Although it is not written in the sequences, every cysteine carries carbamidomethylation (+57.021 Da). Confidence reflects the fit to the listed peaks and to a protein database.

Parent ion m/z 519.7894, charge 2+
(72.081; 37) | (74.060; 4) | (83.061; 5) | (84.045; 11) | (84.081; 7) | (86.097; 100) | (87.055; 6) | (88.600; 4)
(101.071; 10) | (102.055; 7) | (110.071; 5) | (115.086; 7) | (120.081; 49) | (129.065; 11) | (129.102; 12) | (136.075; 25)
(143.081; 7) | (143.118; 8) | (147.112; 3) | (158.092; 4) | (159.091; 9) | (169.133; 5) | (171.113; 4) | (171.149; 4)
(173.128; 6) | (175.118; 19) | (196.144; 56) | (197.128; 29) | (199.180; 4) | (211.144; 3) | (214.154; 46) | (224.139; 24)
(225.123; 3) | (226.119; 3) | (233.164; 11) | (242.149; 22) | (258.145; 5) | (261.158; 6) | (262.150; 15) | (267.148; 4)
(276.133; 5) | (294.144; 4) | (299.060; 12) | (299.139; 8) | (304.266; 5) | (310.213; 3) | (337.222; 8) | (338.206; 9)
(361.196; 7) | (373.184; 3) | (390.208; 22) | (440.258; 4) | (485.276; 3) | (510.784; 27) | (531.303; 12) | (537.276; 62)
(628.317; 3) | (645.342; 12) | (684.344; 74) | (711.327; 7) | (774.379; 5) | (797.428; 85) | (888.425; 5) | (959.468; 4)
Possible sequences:
1. QILFFQSR, probability 99%
PTMs: none | Molecular formula: C49H75N13O12 | Precursor error: -1.5 ppm | Source protein: Cell cycle regulator protein (TGGT1_221490, A0A125YSX5) | Residues: 66-73 | Organism: Toxoplasma gondii | Observed mass: 1037.564 Da | Residues the ladder does not order: Q1-I2
Assigned peaks:
(72.081; 37) = ? | (74.060; 4) = ? | (83.061; 5) = ? | (84.045; 11) = imm Q-NH3 | (84.081; 7) = ? | (86.097; 100) = imm L/I | (87.055; 6) = ? | (88.600; 4) = ?
(101.071; 10) = a1 | (102.055; 7) = ? | (110.071; 5) = ? | (115.086; 7) = ? | (120.081; 49) = imm F | (129.065; 11) = ? | (129.102; 12) = ? | (136.075; 25) = ?
(143.081; 7) = ? | (143.118; 8) = ? | (147.112; 3) = ? | (158.092; 4) = y1-NH3 | (159.091; 9) = ? | (169.133; 5) = ? | (171.113; 4) = ? | (171.149; 4) = ?
(173.128; 6) = ? | (175.118; 19) = y1 | (196.144; 56) = ? | (197.128; 29) = ? | (199.180; 4) = ? | (211.144; 3) = ? | (214.154; 46) = a2 | (224.139; 24) = b2-H2O
(225.123; 3) = b2-NH3 | (226.119; 3) = ? | (233.164; 11) = internal LF-CO | (242.149; 22) = b2 | (258.145; 5) = ? | (261.158; 6) = internal LF | (262.150; 15) = y2 | (267.148; 4) = ?
(276.133; 5) = internal FQ | (294.144; 4) = ? | (299.060; 12) = ? | (299.139; 8) = ? | (304.266; 5) = ? | (310.213; 3) = ? | (337.222; 8) = b3-H2O | (338.206; 9) = b3-NH3
(361.196; 7) = ? | (373.184; 3) = y3-NH3 | (390.208; 22) = y3 | (440.258; 4) = ? | (485.276; 3) = b4-NH3 | (510.784; 27) = parent-H2O^2 | (531.303; 12) = ? | (537.276; 62) = y4
(628.317; 3) = ? | (645.342; 12) = ? | (684.344; 74) = y5 | (711.327; 7) = ? | (774.379; 5) = ? | (797.428; 85) = y6 | (888.425; 5) = ? | (959.468; 4) = ?

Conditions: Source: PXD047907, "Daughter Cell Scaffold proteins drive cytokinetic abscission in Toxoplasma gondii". The sample material stems from Toxoplasma gondii GT1. Experimental condition: material: tachyzoites. Enzyme: trypsin. Acquired on Q Exactive.